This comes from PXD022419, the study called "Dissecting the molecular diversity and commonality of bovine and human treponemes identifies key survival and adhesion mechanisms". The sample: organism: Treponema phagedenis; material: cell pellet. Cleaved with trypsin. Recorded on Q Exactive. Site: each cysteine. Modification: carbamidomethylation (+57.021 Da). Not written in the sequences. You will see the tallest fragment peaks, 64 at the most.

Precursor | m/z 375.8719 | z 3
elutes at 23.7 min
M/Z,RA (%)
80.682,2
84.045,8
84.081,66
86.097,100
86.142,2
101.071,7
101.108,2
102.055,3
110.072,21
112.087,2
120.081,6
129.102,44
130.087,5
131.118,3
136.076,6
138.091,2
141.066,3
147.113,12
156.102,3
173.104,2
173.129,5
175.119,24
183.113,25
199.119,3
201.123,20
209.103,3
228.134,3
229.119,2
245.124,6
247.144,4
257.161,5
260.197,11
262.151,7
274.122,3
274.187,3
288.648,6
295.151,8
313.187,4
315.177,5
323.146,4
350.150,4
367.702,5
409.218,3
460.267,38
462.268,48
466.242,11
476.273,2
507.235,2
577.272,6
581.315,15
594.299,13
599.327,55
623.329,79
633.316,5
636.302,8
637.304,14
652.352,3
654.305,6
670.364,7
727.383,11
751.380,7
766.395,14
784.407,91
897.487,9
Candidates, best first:
* EVIGGAHSISR - very high
Mods: none | Chemical formula: C47H80N16O16 | Calculated mass: 1124.5938 Da | Mass error: +0.0 ppm | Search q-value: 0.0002 | Neutral mass: 1124.594 Da
Fragment assignments: [(84.05, "Imm-E-H2O"), (86.10, "Imm-L/I"), (102.06, "a1"), (110.07, "Imm-H"), (112.09, "Imm-R-NH3"), (175.12, "y1"), (201.12, "a2"), (209.10, "internal AH"), (228.13, "internal IGG"), (229.12, "b2"), (245.12, "y2-NH3"), (262.15, "y2"), (323.15, "internal GGAH"), (409.22, "internal AHSI"), (462.27, "y4"), (581.32, "y5-H2O"), (599.33, "y5"), (652.35, "y6-H2O"), (670.36, "y6"), (727.38, "y7"), (751.38, "b8"), (766.40, "y8-H2O"), (784.41, "y8"), (897.49, "y9")]